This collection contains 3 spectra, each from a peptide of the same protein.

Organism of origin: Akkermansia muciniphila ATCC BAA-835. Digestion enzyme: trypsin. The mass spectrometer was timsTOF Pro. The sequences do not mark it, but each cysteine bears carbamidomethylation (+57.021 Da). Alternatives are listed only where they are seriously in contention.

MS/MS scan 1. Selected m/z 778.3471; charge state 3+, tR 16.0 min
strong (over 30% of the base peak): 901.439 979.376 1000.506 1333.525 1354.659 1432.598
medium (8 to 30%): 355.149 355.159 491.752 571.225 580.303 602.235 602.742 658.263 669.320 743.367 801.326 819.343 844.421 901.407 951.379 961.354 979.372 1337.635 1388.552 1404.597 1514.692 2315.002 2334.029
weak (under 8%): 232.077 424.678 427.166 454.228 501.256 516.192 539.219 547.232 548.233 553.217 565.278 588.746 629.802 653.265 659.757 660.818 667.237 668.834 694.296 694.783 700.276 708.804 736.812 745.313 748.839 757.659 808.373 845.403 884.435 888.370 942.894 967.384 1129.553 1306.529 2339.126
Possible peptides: {"SMHQSFTCPQEVGTYEIYR": "very strong"}
Labelled peaks:
| m/z | ion |
|---|---|
| 355.159 | internal-PQE |
| 454.228 | internal-PQEV |
| 491.752 | y8-H2O++ |
| 553.217 | b5-H2O+ |
| 565.278 | y9++ |
| 571.225 | b5+ |
| 580.303 | y4+ |
| 602.742 | b10++ |
| 658.263 | b11-H2O++ |
| 668.834 | y11-H2O++ |
| 669.320 | y11-NH3++ |
| 700.276 | b6-H2O+ |
| 743.367 | y5+ |
| 745.313 | b13++ |
| 748.839 | y12-H2O++ |
| 801.326 | b7-H2O+ |
| 808.373 | y13++ |
| 819.343 | b7+ |
| 844.421 | y6+ |
| 901.439 | y7+ |
| 951.379 | a8+ |
| 961.354 | b8-H2O+ |
| 979.376 | b8+ |
| 1000.506 | y8+ |
| 1129.553 | y9+ |
| 1333.525 | b11+ |
| 1337.635 | y11-NH3+ |
| 1354.659 | y11+ |
| 1404.597 | a12+ |
| 1432.598 | b12+ |
| 1514.692 | y12+ |

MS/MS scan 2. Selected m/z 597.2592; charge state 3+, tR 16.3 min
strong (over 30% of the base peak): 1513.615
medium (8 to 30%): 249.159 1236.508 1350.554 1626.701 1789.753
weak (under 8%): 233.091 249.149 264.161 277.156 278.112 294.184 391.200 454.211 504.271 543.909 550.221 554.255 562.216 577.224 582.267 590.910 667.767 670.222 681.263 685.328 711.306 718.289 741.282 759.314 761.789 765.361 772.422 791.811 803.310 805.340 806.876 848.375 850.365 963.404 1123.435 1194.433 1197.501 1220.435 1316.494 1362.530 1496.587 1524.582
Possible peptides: {"YIYNICDHEQCFK": "very strong"}
Labelled peaks:
| m/z | ion |
|---|---|
| 249.159 | a2+ |
| 277.156 | b2+ |
| 278.112 | internal-YN |
| 294.184 | y2+ |
| 391.200 | internal-IYN |
| 454.211 | y3+ |
| 554.255 | b4+ |
| 562.216 | y8++ |
| 582.267 | y4+ |
| 711.306 | y5+ |
| 805.340 | y12-NH3++ |
| 848.375 | y6+ |
| 963.404 | y7+ |
| 1123.435 | y8+ |
| 1236.508 | y9+ |
| 1350.554 | y10+ |
| 1496.587 | b11+ |
| 1513.615 | y11+ |
| 1626.701 | y12+ |
| 1789.753 | p+ |

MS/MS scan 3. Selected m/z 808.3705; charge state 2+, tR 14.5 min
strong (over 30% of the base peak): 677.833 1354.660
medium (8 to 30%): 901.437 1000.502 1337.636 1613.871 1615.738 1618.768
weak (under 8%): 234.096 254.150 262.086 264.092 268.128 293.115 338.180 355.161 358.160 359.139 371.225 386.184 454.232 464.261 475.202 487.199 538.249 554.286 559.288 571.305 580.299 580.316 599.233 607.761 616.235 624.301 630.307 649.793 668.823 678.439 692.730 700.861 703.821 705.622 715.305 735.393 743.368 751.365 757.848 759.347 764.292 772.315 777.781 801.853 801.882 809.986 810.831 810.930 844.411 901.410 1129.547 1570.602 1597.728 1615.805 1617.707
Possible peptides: {"TCPQEVGTYEIYR": "very strong"}
Labelled peaks:
| m/z | ion |
|---|---|
| 262.086 | b2+ |
| 338.180 | y2+ |
| 355.161 | internal-PQE |
| 359.139 | b3+ |
| 487.199 | b4+ |
| 616.235 | b5+ |
| 668.823 | y11-H2O++ |
| 677.833 | y11++ |
| 715.305 | b6+ |
| 743.368 | y5+ |
| 757.848 | y12++ |
| 772.315 | b7+ |
| 844.411 | y6+ |
| 901.437 | y7+ |
| 1000.502 | y8+ |
| 1129.547 | y9+ |
| 1337.636 | y11-NH3+ |
| 1354.660 | y11+ |
| 1615.738 | p+ |

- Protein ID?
  Saccharopine dehydrogenase (Amuc_0148, B2ULU8).

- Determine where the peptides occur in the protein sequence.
  SMHQSFTCPQEVGTYEIYR (211-229), TCPQEVGTYEIYR (217-229), YIYNICDHEQCFK (325-337).

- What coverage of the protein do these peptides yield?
  8% (32 of 409 residues).